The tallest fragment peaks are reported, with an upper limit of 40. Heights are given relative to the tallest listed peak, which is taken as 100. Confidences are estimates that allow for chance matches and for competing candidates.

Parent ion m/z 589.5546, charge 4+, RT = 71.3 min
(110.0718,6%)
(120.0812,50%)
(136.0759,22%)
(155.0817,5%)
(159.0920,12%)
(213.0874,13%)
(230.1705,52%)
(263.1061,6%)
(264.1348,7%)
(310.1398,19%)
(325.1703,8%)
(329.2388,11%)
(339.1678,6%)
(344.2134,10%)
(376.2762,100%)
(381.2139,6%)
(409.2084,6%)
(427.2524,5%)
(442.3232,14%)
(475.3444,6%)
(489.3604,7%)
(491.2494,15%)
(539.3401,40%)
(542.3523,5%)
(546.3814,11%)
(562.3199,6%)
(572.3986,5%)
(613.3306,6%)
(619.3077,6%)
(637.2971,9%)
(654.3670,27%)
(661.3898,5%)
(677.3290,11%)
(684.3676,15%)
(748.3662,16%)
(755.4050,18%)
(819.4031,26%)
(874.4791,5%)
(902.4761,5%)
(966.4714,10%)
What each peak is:
| m/z | ion |
|---|---|
| 120.0812 | F immonium |
| 136.0759 | Y immonium |
| 159.0920 | W immonium |
| 213.0874 | PD internal |
| 230.1705 | tag ion |
| 310.1398 | PPD internal |
| 344.2134 | b(1) |
| 376.2762 | y(1) |
| 409.2084 | PPDV internal |
| 427.2524 | b(2)-CH4SO |
| 491.2494 | b(2) |
| 539.3401 | y(2) |
| 613.3306 | b(3)-CH4SO |
| 654.3670 | y(3) |
| 677.3290 | b(3) |
| 684.3676 | b(4)-CH4SO |
| 748.3662 | b(4) |
| 755.4050 | b(5)-CH4SO |
| 819.4031 | b(5) |
| 902.4761 | b(6)-CH4SO |
| 966.4714 | b(6) |
Best candidate: (tmt)-NM(ox)WAAFPPDVGGNVDYK(tmt)
Confidence in the match: 99%
Molecular formula: C102[13C]8H161N23[15N]2O30S
Precursor mass error: +5.2 ppm
Intensity explained: 78%
Backbone bonds with an ion: 9 of 16
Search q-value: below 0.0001
Neutral mass: 2354.189 Da
Residues the ladder does not order: P7-V14

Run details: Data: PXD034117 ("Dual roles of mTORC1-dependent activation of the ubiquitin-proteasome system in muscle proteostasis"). Species of origin: Mus musculus. Enzyme used for proteolysis: trypsin. Mass spectrometer used: Q Exactive HF.